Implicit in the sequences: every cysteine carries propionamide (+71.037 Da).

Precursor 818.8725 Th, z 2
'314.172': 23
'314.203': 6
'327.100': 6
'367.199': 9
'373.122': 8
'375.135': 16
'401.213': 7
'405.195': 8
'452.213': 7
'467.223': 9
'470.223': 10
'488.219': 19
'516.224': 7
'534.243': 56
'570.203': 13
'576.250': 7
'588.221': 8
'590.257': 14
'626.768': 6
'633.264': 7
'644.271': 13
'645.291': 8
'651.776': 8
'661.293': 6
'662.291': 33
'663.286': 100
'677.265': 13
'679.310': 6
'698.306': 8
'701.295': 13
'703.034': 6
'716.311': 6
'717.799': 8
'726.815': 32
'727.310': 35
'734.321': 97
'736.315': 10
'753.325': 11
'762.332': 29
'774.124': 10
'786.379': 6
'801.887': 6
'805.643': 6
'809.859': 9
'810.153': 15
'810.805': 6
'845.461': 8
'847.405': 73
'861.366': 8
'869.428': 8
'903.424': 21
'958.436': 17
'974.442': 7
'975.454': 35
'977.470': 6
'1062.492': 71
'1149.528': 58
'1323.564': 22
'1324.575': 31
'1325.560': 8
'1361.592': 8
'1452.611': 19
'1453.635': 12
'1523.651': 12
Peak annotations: 314.172 b3; 375.135 AEC internal; 405.195 y3; 488.219 b4; 516.224 y4-H2O; 534.243 y4; 644.271 b6-H2O; 662.291 b6; 663.286 y5; 716.311 y6-H2O; 717.799 y12-H2O++; 726.815 y12++; 727.310 y12++ iso1; 734.321 y6; 753.325 y13-H2O++; 762.332 y13++; 809.859 prec-H2O++; 847.405 y7; 903.424 b8; 958.436 y8-NH3; 975.454 y8; 1062.492 y9; 1149.528 y10; 1323.564 y11; 1324.575 y11 iso1; 1361.592 b12; 1452.611 y12; 1523.651 y13
Sequences that fit:
* IAECSSQLAEEEEK, probability 99%
PTMs: only the fixed ones
Precursor error: +0.4 ppm
Intensity explained: 74%
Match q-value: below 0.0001
Observed mass: 1635.730 Da
Order not shown by the fragments: E13-K14

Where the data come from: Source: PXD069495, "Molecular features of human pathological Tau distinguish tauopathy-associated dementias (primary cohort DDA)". The origin of the sample is Homo sapiens. Experimental condition: material: cerebral cortex; clinical group: Alzheimer disease; extract: sarkosyl-insoluble fraction. Digestion of the proteins employed trypsin. Instrument = timsTOF Pro.